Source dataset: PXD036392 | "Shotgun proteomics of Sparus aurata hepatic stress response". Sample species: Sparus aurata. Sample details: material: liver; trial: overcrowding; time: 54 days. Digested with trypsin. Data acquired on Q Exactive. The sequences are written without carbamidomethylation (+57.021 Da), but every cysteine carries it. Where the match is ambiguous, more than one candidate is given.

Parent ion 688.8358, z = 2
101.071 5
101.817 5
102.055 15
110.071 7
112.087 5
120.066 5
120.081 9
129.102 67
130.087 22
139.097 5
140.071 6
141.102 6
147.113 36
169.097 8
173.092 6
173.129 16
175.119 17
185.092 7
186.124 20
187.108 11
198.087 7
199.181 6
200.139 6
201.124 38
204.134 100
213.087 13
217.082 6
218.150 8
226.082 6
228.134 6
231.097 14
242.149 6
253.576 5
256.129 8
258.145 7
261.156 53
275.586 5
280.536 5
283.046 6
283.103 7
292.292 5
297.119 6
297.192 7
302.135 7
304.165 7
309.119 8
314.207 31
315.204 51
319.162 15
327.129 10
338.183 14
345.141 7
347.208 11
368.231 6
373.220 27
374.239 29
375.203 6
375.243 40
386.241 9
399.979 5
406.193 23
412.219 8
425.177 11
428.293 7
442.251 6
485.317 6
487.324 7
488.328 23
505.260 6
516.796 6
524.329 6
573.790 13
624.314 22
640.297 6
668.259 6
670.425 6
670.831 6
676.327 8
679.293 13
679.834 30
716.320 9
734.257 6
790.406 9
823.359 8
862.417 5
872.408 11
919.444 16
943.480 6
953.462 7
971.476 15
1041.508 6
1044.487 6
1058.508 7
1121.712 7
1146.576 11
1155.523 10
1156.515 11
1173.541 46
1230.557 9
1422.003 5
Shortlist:
1. ETNIEREVSDGK (99%)
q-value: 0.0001
Neutral mass: 1375.657 Da
Residues the ladder does not order: R6-E7
Identified fragments: 204.134 is y2, 129.102 is y1-18, 1173.541 is b10, 147.113 is y1, 679.834 is precursor-18(2+), 406.193 is y4, 130.087 is y1-17, 624.314 is y11(2+), 186.124 is y2-18, 919.444 is y8, 319.162 is y3, 971.476 is b8, 102.055 is a1, 231.097 is b2, 573.790 is y10(2+), 213.087 is b2-18, 187.108 is y2-17, 1146.576 is y10, 872.408 is b7, 1156.515 is b10-17, 1155.523 is b10-18, 327.129 is b3-18, 1230.557 is b11, 790.406 is y7, 345.141 is b3, 953.462 is b8-18, 302.135 is y3-17, 1058.508 is b9, 505.260 is y5, 943.480 is a8, 112.087 is imm(R-17)